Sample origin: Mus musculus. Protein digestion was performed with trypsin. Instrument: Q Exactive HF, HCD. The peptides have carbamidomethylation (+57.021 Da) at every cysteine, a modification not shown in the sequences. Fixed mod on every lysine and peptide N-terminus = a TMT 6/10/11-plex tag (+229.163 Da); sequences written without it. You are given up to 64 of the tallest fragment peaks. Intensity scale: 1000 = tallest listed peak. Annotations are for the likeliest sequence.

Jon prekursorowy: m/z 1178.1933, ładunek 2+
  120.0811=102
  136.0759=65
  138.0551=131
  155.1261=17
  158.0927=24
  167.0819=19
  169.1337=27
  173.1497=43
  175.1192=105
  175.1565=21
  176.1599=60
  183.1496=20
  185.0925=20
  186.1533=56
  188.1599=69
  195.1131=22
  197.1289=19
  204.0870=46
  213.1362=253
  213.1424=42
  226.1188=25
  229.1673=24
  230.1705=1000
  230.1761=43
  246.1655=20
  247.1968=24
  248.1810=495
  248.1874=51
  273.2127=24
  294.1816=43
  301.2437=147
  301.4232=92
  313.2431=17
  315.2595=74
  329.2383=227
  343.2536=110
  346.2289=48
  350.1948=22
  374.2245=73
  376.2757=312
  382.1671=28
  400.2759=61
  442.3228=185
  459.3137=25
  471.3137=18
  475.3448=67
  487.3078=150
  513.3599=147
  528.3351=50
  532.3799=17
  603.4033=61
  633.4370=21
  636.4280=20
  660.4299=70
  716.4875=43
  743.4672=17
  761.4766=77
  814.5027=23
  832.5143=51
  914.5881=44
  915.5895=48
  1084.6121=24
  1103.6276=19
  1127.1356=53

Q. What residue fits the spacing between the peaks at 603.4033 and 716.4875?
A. Difference 113.0842, in line with leucine or isoleucine (L/I) (residue mass 113.0841).

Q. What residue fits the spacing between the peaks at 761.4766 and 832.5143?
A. Observed difference: 71.0377. Matching residue: alanine (A). Residue mass: 71.0371.

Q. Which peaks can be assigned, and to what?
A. 376.2757 = y(1) +K, 475.3448 = y(2) +V, 603.4033 = y(3) +Q, 716.4875 = y(4) +I, 914.5881 = y(6) +PT, 329.2383 = b(1) +V, 442.3228 = b(2) +L, 513.3599 = b(3) +A, 660.4299 = b(4) +F, 761.4766 = b(5) +T, 832.5143 = b(6) +A, 1103.6276 = b(9) +VGD, 743.4672 = b(5)-18, 814.5027 = b(6)-18, 301.2437 = a(1), 120.0811 = imm F, 230.1705 = cleaved tag, 915.5895 = y(6) isotope

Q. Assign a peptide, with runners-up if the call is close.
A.
- VLAFTAVGDGPPSPTIQVK (99%)

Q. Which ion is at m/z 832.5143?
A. m/z 832.5143 corresponds to b(6), i.e. the first 6 residues (VLAFTA), charge 1+.